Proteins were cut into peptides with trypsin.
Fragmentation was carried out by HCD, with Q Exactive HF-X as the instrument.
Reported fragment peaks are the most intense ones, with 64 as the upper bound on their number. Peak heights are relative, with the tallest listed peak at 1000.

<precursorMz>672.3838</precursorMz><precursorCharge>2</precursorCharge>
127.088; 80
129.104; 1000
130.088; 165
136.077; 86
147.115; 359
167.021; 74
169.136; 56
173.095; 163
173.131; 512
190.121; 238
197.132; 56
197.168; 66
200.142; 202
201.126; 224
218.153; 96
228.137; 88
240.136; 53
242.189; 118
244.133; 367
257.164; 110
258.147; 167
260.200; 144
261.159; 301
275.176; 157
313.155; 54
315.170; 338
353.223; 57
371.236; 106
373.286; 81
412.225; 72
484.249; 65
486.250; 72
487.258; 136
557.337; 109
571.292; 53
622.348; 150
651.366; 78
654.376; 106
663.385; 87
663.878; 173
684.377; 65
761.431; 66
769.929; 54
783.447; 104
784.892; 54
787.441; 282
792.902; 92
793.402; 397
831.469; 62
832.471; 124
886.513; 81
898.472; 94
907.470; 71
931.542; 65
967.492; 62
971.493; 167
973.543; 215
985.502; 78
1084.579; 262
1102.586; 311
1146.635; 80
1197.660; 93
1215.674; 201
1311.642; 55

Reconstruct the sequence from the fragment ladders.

Given a precursor m/z of 672.3838 and a charge of 2+, the neutral mass equals 1342.753 Da.

Here is the y series, read from the C-terminus and starting from water plus a proton (19.018):
y1 147.115: +128.097 = K
y2 260.200: +113.085 = L/I
y3 373.286: +113.086 = L/I
y 787.441: +414.155 = residues left unassigned
y 886.513: +99.072 = V
y 973.543: +87.030 = S
y 1102.586: +129.043 = E
y 1215.674: +113.088 = L/I
Last y ion to MH+: 128.09 = K

Take a proton (1.007) as the start and read the b series from the N-terminus:
b2 242.189: +241.182 = a gap, perhaps K + L/I
b3 371.236: +129.047 = E
b5 557.337: +186.101 = a gap, perhaps S + V
b 971.493: +414.156 = residues left unassigned
b 1084.579: +113.086 = L/I
b 1197.660: +113.081 = L/I
From the last b ion to the whole peptide (MH+ - H2O): 128.09 = K

Together the steps give KLESV<gap 414.156>LLK, with each open stretch written as its mass. Each L may be isoleucine.

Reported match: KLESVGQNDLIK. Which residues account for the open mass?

GQND weighs 414.150, for the gap of 414.156.
The whole peptide comes to 1342.746 Da, against 1342.753 measured.

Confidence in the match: fairly confident, 90%
Identified fragments: 129.10 is y1-H2O, 130.09 is y1-NH3, 147.12 is y1, 242.19 is b2, 244.13 is internal SVG, 260.20 is y2, 353.22 is b3-H2O, 371.24 is b3, 373.29 is y3, 486.25 is b9^2, 557.34 is b5, 663.39 is prec-H2O^2, 663.88 is prec-NH3^2, 787.44 is y7, 886.51 is y8, 971.49 is b9, 973.54 is y9, 1084.58 is b10, 1102.59 is y10, 1197.66 is b11, 1215.67 is y11